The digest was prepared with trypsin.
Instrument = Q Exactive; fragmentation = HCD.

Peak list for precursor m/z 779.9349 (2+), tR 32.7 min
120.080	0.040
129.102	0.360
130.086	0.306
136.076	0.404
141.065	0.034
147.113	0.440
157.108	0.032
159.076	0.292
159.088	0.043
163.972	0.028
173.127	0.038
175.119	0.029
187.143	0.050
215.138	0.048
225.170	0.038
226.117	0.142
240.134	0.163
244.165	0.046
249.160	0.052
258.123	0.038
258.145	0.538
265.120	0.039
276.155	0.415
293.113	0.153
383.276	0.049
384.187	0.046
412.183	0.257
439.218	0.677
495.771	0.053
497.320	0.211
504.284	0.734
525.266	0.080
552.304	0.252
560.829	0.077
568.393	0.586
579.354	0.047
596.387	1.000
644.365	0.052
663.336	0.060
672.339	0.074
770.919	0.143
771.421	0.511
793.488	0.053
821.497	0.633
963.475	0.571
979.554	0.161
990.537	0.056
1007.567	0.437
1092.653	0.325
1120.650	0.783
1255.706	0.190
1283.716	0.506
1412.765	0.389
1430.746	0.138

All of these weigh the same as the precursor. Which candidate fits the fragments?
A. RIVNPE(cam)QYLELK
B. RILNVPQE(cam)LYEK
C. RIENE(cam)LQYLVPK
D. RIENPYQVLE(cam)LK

RILNVPQE(cam)LYEK, labeled B. How many b and y ions match? 2 for A, 15 for B, 3 for C and 2 for D.

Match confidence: good
Matched peaks: 147.113: y1 | 276.155: y2 | 439.218: y3 | 552.304: y4 | 963.475: y7 | 383.276: b3 | 497.320: b4 | 596.387: b5 | 821.497: b7 | 1007.567: b8 | 504.284: b8(2+) | 1120.650: b9 | 560.829: b9(2+) | 1283.716: b10 | 1412.765: b11 | 129.102: y1-18 | 130.086: y1-17 | 258.145: y2-18 | 579.354: b5-17 | 990.537: b8-17 | 495.771: b8-17(2+) | 568.393: a5 | 1092.653: a9 | 770.919: parent-18(2+) | 771.421: parent-17(2+) | 226.117: PQ internal | 265.120: YE-28 internal | 293.113: YE internal | 412.183: PQE(cam) internal | 525.266: PQE(cam)L internal | 136.076: imm(Y)